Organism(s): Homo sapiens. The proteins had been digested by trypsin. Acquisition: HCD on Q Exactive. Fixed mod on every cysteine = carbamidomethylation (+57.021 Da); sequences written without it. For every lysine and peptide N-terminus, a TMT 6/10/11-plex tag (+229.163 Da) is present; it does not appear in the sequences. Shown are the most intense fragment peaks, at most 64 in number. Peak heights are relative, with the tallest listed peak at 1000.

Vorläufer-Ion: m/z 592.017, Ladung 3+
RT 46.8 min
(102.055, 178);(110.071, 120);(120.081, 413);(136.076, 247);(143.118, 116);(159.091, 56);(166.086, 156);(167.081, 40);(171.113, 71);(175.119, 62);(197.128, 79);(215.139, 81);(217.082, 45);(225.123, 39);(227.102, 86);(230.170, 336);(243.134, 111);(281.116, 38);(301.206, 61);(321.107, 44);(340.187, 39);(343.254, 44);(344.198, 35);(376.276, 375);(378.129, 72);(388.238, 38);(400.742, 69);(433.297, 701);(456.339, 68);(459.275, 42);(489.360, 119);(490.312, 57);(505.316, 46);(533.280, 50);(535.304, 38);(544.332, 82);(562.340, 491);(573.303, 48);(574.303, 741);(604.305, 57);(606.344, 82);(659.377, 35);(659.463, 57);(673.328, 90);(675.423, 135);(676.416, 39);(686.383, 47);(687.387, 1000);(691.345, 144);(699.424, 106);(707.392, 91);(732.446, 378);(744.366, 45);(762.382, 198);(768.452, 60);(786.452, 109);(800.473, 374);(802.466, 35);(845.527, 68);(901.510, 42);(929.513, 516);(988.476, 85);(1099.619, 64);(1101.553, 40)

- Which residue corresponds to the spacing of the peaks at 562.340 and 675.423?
  The gap amounts to 113.083; the matching residue is leucine or isoleucine (L/I) at residue mass 113.084.

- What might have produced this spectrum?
  ASADLIEIGLEGK, probability 99%

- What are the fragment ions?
  Imm-E 102.055 | int(IG-CO) 143.118 | int(IG) 171.113 | int(IE-CO) 215.139 | int(IE-H2O) 225.123 | tag ion 230.170 | int(IE) 243.134 | b1 301.206 | y1 376.276 | b2 388.238 | y2 433.297 | b3 459.275 | y8^2 544.332 | y3 562.340 | b4 574.303 | y4 675.423 | b5 687.387 | y5 732.446 | b6 800.473 | y6 845.527 | b7 929.513 | b9 1099.619